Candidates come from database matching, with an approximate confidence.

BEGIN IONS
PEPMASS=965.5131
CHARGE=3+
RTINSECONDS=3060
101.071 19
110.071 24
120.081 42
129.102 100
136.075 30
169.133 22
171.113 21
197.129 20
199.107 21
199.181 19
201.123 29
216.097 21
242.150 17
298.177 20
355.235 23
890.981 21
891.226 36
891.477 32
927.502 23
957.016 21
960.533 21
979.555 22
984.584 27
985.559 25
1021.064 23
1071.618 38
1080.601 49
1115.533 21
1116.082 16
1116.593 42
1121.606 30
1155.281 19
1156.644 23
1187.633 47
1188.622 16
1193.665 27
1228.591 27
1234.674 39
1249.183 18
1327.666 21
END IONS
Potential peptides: {"DLGDVYHDISLVSSSLLTDSKFGGLKK": "60%"}
Assignments: imm(H) = 110.071 | imm(F) = 120.081 | y1-H2O = 129.102 | imm(Y) = 136.075 | a2 = 201.123 | y9 = 979.555 | y10 = 1080.601 | b11 = 1228.591 | b12 = 1327.666
Another precursor seems to contribute: IIQIQADQHTDIDAVYSGDIAAIVGLR/3 at m/z 965.84, with b3 = 355.235 | y10 = 984.584 | y11 = 1071.618 | y12 = 1234.674

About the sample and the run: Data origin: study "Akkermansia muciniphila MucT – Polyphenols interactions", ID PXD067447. Taxonomy: Akkermansia muciniphila ATCC BAA-835. Proteins were subjected to digestion with trypsin. Note that the data were acquired on Orbitrap Exploris 480 with HCD fragmentation.